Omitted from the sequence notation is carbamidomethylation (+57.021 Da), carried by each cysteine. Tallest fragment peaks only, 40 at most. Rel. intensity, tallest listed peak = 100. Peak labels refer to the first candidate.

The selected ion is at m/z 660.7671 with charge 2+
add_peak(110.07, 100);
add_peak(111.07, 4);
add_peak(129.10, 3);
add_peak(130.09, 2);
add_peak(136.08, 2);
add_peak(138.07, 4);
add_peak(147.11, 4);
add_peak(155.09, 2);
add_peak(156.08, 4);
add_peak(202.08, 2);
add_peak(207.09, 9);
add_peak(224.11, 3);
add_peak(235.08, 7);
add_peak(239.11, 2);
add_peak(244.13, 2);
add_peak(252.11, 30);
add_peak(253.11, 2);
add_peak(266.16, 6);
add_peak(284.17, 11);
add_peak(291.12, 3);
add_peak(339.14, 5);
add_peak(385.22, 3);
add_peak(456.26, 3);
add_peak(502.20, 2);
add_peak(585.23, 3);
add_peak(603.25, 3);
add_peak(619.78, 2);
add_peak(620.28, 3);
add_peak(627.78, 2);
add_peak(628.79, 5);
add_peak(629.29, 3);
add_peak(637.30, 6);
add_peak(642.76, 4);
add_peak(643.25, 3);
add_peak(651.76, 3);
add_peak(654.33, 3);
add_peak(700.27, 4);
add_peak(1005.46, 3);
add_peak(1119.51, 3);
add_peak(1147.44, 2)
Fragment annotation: none
Potential peptides: not identified
Neutral mass: 1319.520 Da

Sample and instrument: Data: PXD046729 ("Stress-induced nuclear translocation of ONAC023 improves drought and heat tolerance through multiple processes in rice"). The sample was sourced from Oryza sativa. The sample: strain: Zhonghua 11 (japonica); material: seedlings; extract: anti-FLAG immunoprecipitation, in-gel trypsin digest. Instrument of acquisition: LTQ Orbitrap Velos. Fragment tolerance: 0.5 m/z.